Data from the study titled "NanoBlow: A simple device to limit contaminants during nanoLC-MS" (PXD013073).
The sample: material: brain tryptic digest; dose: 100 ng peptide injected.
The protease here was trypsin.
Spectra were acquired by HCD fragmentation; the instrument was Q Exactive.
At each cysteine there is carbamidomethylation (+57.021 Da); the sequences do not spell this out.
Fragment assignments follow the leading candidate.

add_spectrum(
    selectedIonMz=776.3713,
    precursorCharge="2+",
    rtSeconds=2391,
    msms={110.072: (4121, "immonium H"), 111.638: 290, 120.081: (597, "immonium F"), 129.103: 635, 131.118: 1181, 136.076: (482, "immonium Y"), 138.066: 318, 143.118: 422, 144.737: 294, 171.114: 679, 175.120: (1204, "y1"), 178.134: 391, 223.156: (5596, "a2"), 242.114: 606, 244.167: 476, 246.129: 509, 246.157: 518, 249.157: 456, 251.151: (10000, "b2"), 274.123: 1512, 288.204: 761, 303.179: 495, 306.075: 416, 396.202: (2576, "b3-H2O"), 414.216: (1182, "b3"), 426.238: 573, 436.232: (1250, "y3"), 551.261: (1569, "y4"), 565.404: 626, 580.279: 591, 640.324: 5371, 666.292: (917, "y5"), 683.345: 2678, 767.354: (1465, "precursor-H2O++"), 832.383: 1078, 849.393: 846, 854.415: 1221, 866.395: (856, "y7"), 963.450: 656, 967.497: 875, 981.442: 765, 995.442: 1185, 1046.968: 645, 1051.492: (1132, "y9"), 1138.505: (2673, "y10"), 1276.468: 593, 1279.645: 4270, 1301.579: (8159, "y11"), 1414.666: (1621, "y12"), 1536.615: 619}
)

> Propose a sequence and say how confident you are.
* HLYSANTVDDFNR [0.99]

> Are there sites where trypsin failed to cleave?
Missed cleavages: none.

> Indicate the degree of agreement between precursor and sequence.
The expected m/z is 776.3630, making the error +10.7 ppm.